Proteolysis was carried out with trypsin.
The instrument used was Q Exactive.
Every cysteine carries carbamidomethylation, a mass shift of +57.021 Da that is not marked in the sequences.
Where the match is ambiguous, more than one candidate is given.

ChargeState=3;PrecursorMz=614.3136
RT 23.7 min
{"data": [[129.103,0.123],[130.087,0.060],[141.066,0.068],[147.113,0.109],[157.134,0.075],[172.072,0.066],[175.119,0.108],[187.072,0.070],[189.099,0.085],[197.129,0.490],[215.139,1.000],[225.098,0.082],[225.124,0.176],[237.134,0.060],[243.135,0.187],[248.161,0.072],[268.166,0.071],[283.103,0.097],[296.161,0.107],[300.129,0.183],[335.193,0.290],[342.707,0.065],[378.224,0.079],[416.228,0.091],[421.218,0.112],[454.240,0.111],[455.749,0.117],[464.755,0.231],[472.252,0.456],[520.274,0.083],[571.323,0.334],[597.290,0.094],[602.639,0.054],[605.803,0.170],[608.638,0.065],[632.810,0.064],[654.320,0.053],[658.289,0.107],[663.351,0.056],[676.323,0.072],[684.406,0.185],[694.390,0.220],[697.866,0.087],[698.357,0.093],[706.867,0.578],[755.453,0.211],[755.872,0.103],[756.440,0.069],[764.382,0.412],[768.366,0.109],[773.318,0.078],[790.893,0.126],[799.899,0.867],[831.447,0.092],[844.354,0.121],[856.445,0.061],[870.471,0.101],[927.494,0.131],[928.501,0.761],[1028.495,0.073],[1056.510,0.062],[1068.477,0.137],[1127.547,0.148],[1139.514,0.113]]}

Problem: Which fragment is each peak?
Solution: y1-H2O = 129.103, y1-NH3 = 130.087, y1 = 147.113, int AD = 187.072, a2 = 215.139, int HS = 225.098, b2-H2O = 225.124, int VH = 237.134, b2 = 243.135, y2 = 248.161, b3-H2O = 296.161, int NQG = 300.129, y3 = 335.193, y6 2+ = 342.707, y7 2+ = 378.224, y4-H2O = 454.240, y4 = 472.252, y5 = 571.323, precursor-NH3 3+ = 608.638, b6-H2O = 654.320, y12 2+ = 663.351, y6 = 684.406, y13-H2O 2+ = 697.866, y13-NH3 2+ = 698.357, y13 2+ = 706.867, y14-NH3 2+ = 755.872, y14 2+ = 764.382, b7-H2O = 768.366, y15-H2O 2+ = 790.893, y15 2+ = 799.899, y16 2+ = 856.445, y8 = 870.471, y9 = 927.494, b10-H2O = 1068.477, b11-H2O = 1139.514

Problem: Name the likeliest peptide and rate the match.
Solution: ELADSRNQGDALVHSTK
Certainty: 99%

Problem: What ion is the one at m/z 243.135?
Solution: Peak at m/z 243.135, assigned b2: the first 2 residues (EL), charge 1+.

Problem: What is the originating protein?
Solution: Chaperone protein DnaK (dnaK, P42373, Burkholderia cepacia), residues 532 to 548 (shared; other genes: 1).